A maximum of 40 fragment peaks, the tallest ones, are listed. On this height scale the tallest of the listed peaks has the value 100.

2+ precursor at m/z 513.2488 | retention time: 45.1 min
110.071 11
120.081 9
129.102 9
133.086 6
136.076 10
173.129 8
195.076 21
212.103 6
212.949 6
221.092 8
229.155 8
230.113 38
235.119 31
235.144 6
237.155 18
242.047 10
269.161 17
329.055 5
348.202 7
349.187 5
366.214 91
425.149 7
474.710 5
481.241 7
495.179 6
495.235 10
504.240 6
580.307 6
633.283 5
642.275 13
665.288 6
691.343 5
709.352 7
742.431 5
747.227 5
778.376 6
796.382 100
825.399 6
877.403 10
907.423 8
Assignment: TQSEVDPHL - 99%
Molecular formula: C43H68N12O17
Precursor mass error: +0.5 ppm
Bonds covered: 6 of 8
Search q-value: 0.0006
Source protein: WD repeat- and FYVE domain-containing protein 4 (WDFY4, Q6ZS81)
Residues: 329-337
Species: Homo sapiens
Marked peaks: 269.16 = y(2), 366.21 = y(3), 481.24 = y(4), 580.31 = y(5), 709.35 = y(6), 796.38 = y(7), 230.11 = b(2), 348.20 = y(3)-H2O, 691.34 = y(6)-H2O, 778.38 = y(7)-H2O, 907.42 = y(8)-NH3, 212.10 = b(2)-H2O, 642.28 = b(6)-H2O, 504.24 = prec-H2O++, 235.12 = int(PH), 110.07 = imm. H

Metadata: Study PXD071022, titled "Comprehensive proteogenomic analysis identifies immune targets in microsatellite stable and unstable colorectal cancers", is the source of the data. Source organism: Homo sapiens. Sample details: material: primary tumor tissue (colon); clinical group: mucinous adenocarcinoma; extract: HLA class I peptides (W6/32 immunoprecipitation). Digestion enzyme: none used. The instrument in this experiment was Orbitrap Ascend.